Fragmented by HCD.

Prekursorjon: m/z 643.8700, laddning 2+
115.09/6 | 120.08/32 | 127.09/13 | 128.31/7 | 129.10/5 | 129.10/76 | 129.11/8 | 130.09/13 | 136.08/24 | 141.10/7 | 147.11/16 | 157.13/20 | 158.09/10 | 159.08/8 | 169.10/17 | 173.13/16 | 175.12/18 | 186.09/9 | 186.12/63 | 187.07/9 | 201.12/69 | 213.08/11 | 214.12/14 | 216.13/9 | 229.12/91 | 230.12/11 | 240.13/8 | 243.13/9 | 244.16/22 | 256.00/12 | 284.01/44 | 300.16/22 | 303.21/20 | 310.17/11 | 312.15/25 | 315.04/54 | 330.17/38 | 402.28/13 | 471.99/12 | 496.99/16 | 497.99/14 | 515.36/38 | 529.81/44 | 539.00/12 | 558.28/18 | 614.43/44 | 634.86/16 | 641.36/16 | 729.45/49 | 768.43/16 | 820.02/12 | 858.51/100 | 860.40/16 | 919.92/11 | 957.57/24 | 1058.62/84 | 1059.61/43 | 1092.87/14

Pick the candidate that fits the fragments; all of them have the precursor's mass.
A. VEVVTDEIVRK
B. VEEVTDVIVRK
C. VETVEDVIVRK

C. Per candidate, the matched b and y ions number 7 for A, 10 for B and 13 for C.

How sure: near certain, 99%
Peak identities: y(7)+ (858.51); b(2)+ (229.12); y(9)+ (1058.62); y(1)-H2O+ (129.10); a(2)+ (201.12); y(6)+ (729.45); y(5)+ (614.43); y(9)++ (529.81); b(3)+ (330.17); y(4)+ (515.36); b(3)-H2O+ (312.15); y(8)+ (957.57); y(2)+ (303.21); b(5)+ (558.28); y(1)+ (147.11); precursor-H2O++ (634.86); y(1)-NH3+ (130.09); y(3)+ (402.28)